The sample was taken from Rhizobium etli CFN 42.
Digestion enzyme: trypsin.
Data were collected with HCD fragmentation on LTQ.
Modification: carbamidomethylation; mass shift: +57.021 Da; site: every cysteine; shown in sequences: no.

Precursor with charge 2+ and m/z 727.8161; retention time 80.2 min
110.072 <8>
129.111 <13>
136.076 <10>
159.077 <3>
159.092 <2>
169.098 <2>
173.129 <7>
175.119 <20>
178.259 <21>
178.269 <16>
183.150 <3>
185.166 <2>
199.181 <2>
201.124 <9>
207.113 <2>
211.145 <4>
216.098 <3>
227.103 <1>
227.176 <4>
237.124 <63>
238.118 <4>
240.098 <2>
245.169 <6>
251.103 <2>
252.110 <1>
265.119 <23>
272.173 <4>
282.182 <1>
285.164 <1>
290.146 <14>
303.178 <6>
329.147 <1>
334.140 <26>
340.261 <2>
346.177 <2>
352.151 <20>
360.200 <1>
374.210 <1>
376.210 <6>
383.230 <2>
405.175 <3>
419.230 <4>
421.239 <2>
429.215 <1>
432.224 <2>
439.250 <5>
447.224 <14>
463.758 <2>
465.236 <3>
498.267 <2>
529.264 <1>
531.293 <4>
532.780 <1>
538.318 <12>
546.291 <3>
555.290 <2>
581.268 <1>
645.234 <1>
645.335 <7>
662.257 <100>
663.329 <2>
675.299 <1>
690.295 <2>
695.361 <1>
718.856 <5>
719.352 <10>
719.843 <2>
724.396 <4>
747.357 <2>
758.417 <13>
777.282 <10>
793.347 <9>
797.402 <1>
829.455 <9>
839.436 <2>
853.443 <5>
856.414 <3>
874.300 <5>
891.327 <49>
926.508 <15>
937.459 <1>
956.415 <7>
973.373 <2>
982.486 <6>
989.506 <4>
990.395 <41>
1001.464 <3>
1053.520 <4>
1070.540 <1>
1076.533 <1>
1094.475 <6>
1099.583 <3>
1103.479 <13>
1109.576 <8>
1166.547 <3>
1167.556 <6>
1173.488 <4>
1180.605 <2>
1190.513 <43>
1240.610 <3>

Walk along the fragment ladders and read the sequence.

The precursor m/z of 727.8161 at charge 2+ translates to a neutral mass of 1453.618 Da.

y ladder as read from the C-terminus, with water plus a proton (19.018) as the base:
y1 175.119: +156.101 = R
y2 290.146: +115.027 = D
y3 405.175: +115.029 = D
y5 662.257: +257.082 = a gap consistent with C(+57.02) + P, or E + Q
y6 777.282: +115.025 = D
y7 891.327: +114.045 = N
y8 990.395: +99.068 = V
y9 1103.479: +113.084 = L/I
y10 1190.513: +87.034 = S
From the last y ion to the whole peptide (MH+): 264.11 = a gap consistent with T + Y

b series | from N-terminus | start H+ (1.007):
b2 265.119: +264.112 = a gap consistent with T + Y
b3 352.151: +87.032 = S
b4 465.236: +113.085 = L/I

Result: (264.112 Da)SLVND(257.082 Da)DDR, incomplete where a mass is shown. L = Leu or Ile.

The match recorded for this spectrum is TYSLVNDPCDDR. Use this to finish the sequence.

The gap of 264.112 is TY, calculated 264.111.
The gap of 257.082 is PC(cam), calculated 257.083.
Calculated mass 1453.614 Da; observed 1453.618 Da.

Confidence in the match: 0.99
Peaks accounted for: y1 175.119, y2 290.146, y3 405.175, y5 662.257, y6 777.282, y7 891.327, y8 990.395, y9 1103.479, y10 1190.513, b2 265.119, b3 352.151, b4 465.236, y5-NH3 645.234, y7-NH3 874.300, y8-NH3 973.373, y10-NH3 1173.488, b3-H2O 334.140, b4-H2O 447.224, b5-H2O 546.291, a2 237.124, SL-CO internal 173.129, SL internal 201.124, YS internal 251.103, VND internal 329.147, Y immonium 136.076